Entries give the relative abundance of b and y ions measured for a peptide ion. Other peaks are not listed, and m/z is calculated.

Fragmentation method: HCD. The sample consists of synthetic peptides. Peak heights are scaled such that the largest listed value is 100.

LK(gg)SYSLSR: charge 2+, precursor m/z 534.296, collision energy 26
175.119 2 (y_1)
262.151 4 (y_2)
356.229 19 (b_2)
375.235 3 (y_3)
443.261 6 (b_3)
462.267 9 (y_4)
477.754 29 (y_7++)
606.325 1 (b_4)
625.330 14 (y_5)
712.362 100 (y_6)
806.441 2 (b_6)
954.500 7 (y_7)

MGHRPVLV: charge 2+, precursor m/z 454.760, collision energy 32
118.086 40 (y_1)
189.069 6 (b_2)
231.170 36 (y_2)
241.618 6 (b_4++)
290.145 20 (b_5++)
326.128 12 (b_3)
339.679 91 (b_6++)
360.729 40 (y_6++)
389.240 22 (y_7++)
396.221 38 (b_7++)
427.292 11 (y_4)
482.229 37 (b_4)
579.282 4 (b_5)
583.393 34 (y_5)
678.350 100 (b_6)
720.452 24 (y_6)
777.473 82 (y_7)
791.435 38 (b_7)

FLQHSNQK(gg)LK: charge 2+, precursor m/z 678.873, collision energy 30
147.113 30 (y_1)
260.197 22 (y_2)
261.160 31 (b_2)
389.218 14 (b_3)
484.767 54 (y_7++)
502.335 8 (y_3)
526.277 14 (b_4)
548.797 39 (y_8++)
605.339 34 (y_9++)
613.309 7 (b_5)
744.436 20 (y_5)
831.468 95 (y_6)
855.411 12 (b_7)
968.527 100 (y_7)
1096.586 24 (y_8)
1097.549 21 (b_8)
1210.633 16 (b_9)

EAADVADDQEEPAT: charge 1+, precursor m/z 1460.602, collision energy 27
191.103 3 (y_2)
272.124 1 (b_3)
288.155 23 (y_3)
387.151 22 (b_4)
417.198 8 (y_4)
486.219 22 (b_5)
546.241 2 (y_5)
557.257 19 (b_6)
672.284 16 (b_7)
674.299 7 (y_6)
787.310 32 (b_8)
789.326 3 (y_7)
904.353 2 (y_8)
915.369 29 (b_9)
975.390 8 (y_9)
1044.412 52 (b_10)
1173.454 100 (b_11)
1260.523 2 (y_12)
1270.507 3 (b_12)
1341.544 12 (b_13)

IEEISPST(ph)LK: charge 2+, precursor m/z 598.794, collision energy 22
147.113 5 (y_1)
243.134 100 (b_2)
260.197 3 (y_2)
356.667 2 (y_6++)
372.177 55 (b_3)
413.210 2 (y_7++)
477.731 5 (y_8++)
485.261 21 (b_4)
528.243 3 (y_4)
542.252 7 (y_9++)
572.293 11 (b_5)
625.296 46 (y_5)
712.328 87 (y_6)
825.412 42 (y_7)
954.454 80 (y_8)
1083.497 19 (y_9)

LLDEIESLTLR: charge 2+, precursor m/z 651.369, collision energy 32
175.119 7 (y_1)
227.175 23 (b_2)
288.203 3 (y_2)
342.202 17 (b_3)
389.251 8 (y_3)
471.245 16 (b_4)
502.335 6 (y_4)
584.329 2 (b_5)
589.367 29 (y_5)
718.409 62 (y_6)
831.493 34 (y_7)
960.536 23 (y_8)
1075.563 100 (y_9)
1188.647 11 (y_10)

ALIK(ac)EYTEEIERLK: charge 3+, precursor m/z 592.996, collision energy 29
147.113 2 (y_1)
185.128 22 (b_2)
298.213 3 (b_3)
329.716 2 (y_5++)
394.237 1 (y_6++)
416.298 4 (y_3)
458.759 1 (y_7++)
468.318 1 (b_4)
509.282 3 (y_8++)
545.341 7 (y_4)
590.814 9 (y_9++)
655.335 30 (y_10++)
658.425 7 (y_5)
740.388 96 (y_11++)
787.467 8 (y_6)
796.930 100 (y_12++)
853.472 6 (y_13++)
916.510 6 (y_7)
1017.557 8 (y_8)
1180.621 8 (y_9)
1309.663 8 (y_10)

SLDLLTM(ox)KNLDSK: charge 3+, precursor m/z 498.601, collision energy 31
147.113 13 (y_1)
201.123 77 (b_2)
234.145 72 (y_2)
316.150 21 (b_3)
349.172 9 (y_3)
426.218 4 (y_7++)
429.234 3 (b_4)
462.256 5 (y_4)
476.742 23 (y_8++)
533.284 31 (y_9++)
576.299 13 (y_5)
589.826 23 (y_10++)
647.340 100 (y_11++)
703.882 6 (y_12++)
704.394 18 (y_6)
851.429 9 (y_7)
952.477 22 (y_8)
1065.561 6 (y_9)

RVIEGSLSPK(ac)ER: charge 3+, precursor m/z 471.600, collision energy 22
286.164 41 (y_4++)
304.162 2 (y_2)
321.682 5 (b_6++)
329.680 34 (y_5++)
369.261 1 (b_3)
378.224 6 (b_7++)
386.222 3 (y_6++)
421.740 30 (b_8++)
474.267 4 (y_3)
498.303 4 (b_4)
555.325 8 (b_5)
571.320 100 (y_4)
642.357 43 (b_6)
658.352 47 (y_5)
755.441 44 (b_7)
771.436 4 (y_6)
842.473 15 (b_8)

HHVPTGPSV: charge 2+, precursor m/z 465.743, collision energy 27
118.086 13 (y_1)
205.118 6 (y_2)
275.125 46 (b_2)
302.171 50 (y_3)
315.161 15 (b_6++)
359.193 21 (y_4)
363.688 24 (b_7++)
374.194 87 (b_3)
407.204 39 (b_8++)
460.240 7 (y_5)
557.293 52 (y_6)
572.294 25 (b_5)
629.315 100 (b_6)
656.361 6 (y_7)
813.400 20 (b_8)

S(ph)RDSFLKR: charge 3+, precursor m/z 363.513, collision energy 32
152.111 1 (y_2++)
175.119 58 (y_1)
208.653 12 (y_3++)
282.187 9 (y_4++)
303.214 100 (y_2)
325.703 14 (y_5++)
383.216 2 (y_6++)
416.298 79 (y_3)
439.134 1 (b_3)
526.166 3 (b_4)
563.366 6 (y_4)